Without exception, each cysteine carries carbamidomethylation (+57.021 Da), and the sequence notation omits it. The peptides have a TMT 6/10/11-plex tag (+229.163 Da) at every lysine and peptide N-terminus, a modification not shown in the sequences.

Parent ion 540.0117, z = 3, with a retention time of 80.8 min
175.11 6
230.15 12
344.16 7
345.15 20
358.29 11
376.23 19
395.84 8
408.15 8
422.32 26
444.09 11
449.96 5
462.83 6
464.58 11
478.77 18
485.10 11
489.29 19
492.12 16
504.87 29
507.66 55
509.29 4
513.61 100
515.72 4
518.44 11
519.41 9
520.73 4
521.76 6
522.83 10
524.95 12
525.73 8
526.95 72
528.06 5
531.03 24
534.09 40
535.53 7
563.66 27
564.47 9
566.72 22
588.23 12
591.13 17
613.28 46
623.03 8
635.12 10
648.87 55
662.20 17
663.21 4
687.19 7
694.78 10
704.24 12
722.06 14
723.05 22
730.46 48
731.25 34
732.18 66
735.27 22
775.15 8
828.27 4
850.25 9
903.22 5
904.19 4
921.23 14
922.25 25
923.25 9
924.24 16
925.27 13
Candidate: KGAQLGLVAFR
ID confidence: confident, 99%
Other candidates: n/a
Modifications: only the fixed ones
Theoretical neutral mass: 1617.0132 Da
Precursor mass error: +0.0 ppm
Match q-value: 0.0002
From protein: Mitochondrial chaperone BCS1 (Bcs1l, Q9CZP5)
Measured neutral mass: 1617.013 Da
Stretches of unproven order: K1-A3
Interpreted peaks: y1 at 175.11; b3++ at 358.29; y3-NH3 at 376.23; b4++ at 422.32; b5++ at 478.77; y4 at 492.12; b6++ at 507.66; p-H2O+++ at 534.09; b8++ at 613.28; b9++ at 648.87; y6 at 662.20; y6 isotope at 663.21

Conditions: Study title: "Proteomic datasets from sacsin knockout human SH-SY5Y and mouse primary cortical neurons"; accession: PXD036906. The sample analysed here came from Mus musculus. Lysates acetone precipitated, reduced, alkylated, trypsin digested, TMT labelled and mixed, high pH reversed-phase fractionated into 24 concatenated fractions; nanoLC C18 on Orbitrap Fusion Lumos in SPS-MS3 mode. Enzyme: trypsin. The data were collected using CID fragmentation. MS2 resolution: low (0.5 m/z tolerance).